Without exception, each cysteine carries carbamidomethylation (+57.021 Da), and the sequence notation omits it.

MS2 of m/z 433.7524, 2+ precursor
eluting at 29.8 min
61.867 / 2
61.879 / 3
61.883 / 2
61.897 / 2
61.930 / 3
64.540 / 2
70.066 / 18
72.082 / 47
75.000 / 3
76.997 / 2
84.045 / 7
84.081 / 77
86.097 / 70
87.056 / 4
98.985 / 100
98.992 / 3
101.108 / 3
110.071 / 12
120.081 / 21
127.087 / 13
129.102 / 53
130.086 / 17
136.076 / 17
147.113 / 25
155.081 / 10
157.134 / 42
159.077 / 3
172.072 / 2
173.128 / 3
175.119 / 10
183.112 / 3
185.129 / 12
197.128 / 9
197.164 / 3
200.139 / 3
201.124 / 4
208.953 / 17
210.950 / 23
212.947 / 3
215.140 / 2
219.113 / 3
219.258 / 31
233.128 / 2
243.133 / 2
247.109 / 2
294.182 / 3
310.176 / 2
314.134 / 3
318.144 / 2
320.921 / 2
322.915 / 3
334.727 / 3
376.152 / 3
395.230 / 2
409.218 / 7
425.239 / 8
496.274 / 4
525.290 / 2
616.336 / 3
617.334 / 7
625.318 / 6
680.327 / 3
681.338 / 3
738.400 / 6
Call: KLETTFK (almost certain)
Modifications: none
Mass error: -0.8 ppm
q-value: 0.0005
Neutral mass: 865.490 Da
Residues the ladder does not order: none
Ions assigned:
84.081  Imm-K-NH3
86.097  Imm-L/I
129.102  y1-H2O
147.113  y1
120.081  Imm-F
130.086  y1-NH3
425.239  parent-NH3++
84.045  Imm-E-H2O
738.400  y6
625.318  y5
496.274  y4
294.182  y2
101.108  a1
395.230  y3

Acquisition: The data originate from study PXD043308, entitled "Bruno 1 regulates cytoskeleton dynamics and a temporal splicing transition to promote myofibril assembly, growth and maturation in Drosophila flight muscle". Taxon: Drosophila melanogaster. Experimental condition: material: flight muscle. Protease used: trypsin. The mass spectrometer used was Q Exactive HF, with HCD as the fragmentation method.